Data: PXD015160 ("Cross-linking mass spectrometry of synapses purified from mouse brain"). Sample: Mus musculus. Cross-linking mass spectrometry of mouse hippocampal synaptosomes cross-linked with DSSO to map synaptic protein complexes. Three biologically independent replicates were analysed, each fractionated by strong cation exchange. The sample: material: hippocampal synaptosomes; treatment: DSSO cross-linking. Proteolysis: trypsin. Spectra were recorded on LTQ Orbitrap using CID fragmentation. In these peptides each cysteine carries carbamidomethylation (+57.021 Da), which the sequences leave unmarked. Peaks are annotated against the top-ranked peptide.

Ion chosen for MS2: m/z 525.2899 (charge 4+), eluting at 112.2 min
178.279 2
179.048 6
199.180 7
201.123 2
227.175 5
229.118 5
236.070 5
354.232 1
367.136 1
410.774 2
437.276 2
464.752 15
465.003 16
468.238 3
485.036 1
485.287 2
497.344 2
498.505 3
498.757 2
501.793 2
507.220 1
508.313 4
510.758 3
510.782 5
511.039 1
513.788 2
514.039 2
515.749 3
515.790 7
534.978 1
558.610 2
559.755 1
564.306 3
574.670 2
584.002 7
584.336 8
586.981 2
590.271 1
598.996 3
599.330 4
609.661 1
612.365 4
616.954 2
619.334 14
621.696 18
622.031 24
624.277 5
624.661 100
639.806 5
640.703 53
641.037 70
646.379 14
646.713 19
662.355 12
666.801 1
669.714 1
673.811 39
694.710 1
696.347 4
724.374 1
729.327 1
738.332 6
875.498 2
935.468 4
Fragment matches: y1 +C at 179.048; y2 +G at 236.070; y10 2+ at 590.271; y11 2+ +V at 639.806; y12 2+ +I at 696.347; y16 3+ at 624.661; y17 3+ +I at 662.355; b2 +LI at 227.175; b6 2+ at 354.232; b7 2+ +I at 410.774; b14 3+ at 534.978; b15 2+ +F at 875.498; b15 3+ at 584.002; b16 3+ +I at 621.696; b17 3+ +G at 640.703; a2 at 199.180; b15 3+ isotope at 584.336; b16 3+ isotope at 622.031; b17 3+ isotope at 641.037
What it could be:
#1 LINRPIIVFRGEHGFIGC [99%]
PTMs: only the fixed ones
Molecular formula: C96H152N28O23S
Monoisotopic mass: 2097.1306 Da
Share of listed intensity explained: 60%
Peptide ends: one end was not made by the enzyme
Stretches of unproven order: N3-I6, F9-G14